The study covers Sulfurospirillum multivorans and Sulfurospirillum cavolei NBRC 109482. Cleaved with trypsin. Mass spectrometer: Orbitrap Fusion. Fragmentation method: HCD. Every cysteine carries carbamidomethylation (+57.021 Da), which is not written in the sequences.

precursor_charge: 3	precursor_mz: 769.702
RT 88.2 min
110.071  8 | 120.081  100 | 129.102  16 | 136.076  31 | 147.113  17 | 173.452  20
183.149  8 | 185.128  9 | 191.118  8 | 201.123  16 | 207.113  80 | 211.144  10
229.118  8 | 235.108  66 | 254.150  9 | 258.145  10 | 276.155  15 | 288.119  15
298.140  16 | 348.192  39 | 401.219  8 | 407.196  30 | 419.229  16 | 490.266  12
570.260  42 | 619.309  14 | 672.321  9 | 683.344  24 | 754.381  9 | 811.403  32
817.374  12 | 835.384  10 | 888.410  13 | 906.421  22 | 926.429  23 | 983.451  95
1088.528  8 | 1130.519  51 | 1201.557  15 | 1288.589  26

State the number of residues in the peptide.
22 residues in total.

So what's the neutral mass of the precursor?
2306.084 Da, found by subtracting 1.00728 from the m/z and multiplying the difference by 3.

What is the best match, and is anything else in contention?
SFLAAESEALSAFGDGALYMEK
Assignment confidence: confident, 99%
Other candidates: n/a

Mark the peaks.
147.113 -> y1 | 276.155 -> y2 | 407.196 -> y3 | 570.260 -> y4 | 683.344 -> y5 | 754.381 -> y6 | 811.403 -> y7 | 926.429 -> y8 | 983.451 -> y9 | 1130.519 -> y10 | 1201.557 -> y11 | 1288.589 -> y12 | 235.108 -> b2 | 348.192 -> b3 | 419.229 -> b4 | 490.266 -> b5 | 619.309 -> b6 | 835.384 -> b8 | 906.421 -> b9 | 129.102 -> y1-H2O | 258.145 -> y2-H2O | 401.219 -> b4-H2O | 817.374 -> b8-H2O | 888.410 -> b9-H2O | 1088.528 -> b11-H2O | 207.113 -> a2 | 185.128 -> int(LA) | 201.123 -> int(LS) | 288.119 -> int(AES) | 120.081 -> immonium F | 136.076 -> immonium Y

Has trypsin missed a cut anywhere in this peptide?
No.

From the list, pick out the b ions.
b2, b3, b4, b5, b6, b8 and b9.

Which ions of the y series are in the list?
y1, y2, y3, y4, y5, y6, y7, y8, y9, y10, y11 and y12.

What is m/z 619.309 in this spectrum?
Ion b6 is the peak at m/z 619.309: the first 6 residues (SFLAAE), charge 1+.